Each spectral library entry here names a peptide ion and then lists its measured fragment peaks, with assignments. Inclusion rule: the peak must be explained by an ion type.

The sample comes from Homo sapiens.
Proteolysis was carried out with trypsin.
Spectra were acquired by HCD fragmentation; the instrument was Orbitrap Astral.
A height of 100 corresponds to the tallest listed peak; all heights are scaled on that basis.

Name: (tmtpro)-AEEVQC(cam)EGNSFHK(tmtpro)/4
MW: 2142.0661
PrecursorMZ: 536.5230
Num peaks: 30
110.0706 19 imm. H
120.0803 4 imm. F
262.0838 4 internal C(cam)E-CO
272.0689 4 internal C(cam)E-H2O
290.0787 3 internal C(cam)E
294.6936 21 y2(2+)
305.2129 7 intact tag
348.2541 6 a1
368.2267 7 y3(2+)
376.2507 27 b1
451.3188 28 y1
468.7683 3 y5(2+)
477.2999 4 a2
497.2752 13 y6(2+)
505.2935 44 b2
552.7898 15 y7-H2O(2+)
561.7949 9 y7(2+)
588.3775 35 y2
606.3403 10 a3
616.3295 5 b3-H2O
632.8046 4 y8-H2O(2+)
633.2941 8 y8-NH3(2+)
634.3354 100 b3
641.8090 31 y8(2+)
696.8334 5 y9-H2O(2+)
697.3273 25 y9-NH3(2+)
705.8453 3 y9(2+)
733.4056 23 b4
735.4495 4 y3
822.4756 7 y4
ID confidence: very strong